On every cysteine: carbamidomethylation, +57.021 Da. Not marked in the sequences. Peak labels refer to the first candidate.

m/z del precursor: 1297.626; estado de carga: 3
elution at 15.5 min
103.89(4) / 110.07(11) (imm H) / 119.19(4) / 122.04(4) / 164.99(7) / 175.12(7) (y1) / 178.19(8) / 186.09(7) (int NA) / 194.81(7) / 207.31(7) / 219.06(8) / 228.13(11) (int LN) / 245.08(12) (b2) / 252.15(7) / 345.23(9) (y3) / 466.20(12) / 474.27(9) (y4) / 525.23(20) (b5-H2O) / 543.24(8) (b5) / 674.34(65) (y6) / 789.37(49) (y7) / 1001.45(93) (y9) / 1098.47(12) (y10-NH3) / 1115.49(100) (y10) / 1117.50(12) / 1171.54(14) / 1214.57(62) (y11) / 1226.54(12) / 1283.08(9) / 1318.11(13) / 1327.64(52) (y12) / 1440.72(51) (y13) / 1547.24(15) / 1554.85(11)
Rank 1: EDLNASGLTGSIVGHVGDGNFHCILLVNPDDAEELGR
Posterior probability: 0.90
Modifications: only the fixed ones
Chemical formula: C165H260N48O59S
Bonds covered: 12 of 36
Measured neutral mass: 3889.856 Da
Stretches of unproven order: E1-D2, L3-A5, S6-I24, P29-D30, A32-E33, L35-G36

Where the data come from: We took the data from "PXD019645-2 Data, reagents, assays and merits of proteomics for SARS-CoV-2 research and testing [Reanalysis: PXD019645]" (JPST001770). Proteins were subjected to digestion with trypsin. Data acquired on Orbitrap Fusion Lumos.